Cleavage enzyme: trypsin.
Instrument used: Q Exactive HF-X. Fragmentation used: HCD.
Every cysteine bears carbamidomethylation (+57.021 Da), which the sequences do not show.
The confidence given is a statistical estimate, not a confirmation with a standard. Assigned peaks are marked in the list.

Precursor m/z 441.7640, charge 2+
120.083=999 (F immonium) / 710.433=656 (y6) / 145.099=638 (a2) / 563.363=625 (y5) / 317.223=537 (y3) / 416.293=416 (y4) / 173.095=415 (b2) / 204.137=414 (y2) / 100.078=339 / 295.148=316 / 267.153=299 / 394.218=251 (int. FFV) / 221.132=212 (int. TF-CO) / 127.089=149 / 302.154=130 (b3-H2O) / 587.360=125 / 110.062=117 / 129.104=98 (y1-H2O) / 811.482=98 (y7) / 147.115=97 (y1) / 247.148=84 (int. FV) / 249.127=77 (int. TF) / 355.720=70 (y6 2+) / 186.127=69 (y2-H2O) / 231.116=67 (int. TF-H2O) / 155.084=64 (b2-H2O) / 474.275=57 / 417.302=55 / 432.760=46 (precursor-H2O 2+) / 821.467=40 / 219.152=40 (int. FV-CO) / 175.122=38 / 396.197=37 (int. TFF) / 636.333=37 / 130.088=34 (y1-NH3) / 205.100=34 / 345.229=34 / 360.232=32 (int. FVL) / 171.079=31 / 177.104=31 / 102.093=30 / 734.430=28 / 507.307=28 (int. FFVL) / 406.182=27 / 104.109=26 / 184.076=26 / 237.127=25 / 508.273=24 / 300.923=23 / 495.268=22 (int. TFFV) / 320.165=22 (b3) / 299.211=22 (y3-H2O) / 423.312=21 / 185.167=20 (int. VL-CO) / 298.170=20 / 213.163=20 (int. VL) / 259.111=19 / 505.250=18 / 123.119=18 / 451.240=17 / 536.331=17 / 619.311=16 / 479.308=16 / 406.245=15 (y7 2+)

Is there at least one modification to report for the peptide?
No, nothing to report.

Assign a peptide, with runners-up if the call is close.
ATFFVLGK
How sure: 0.99
Probable second peptide in the scan: FFIEGLR (2+), giving y1 175.12, b2 295.15, y3 345.23, y4 474.28, y5 587.36, y6 734.43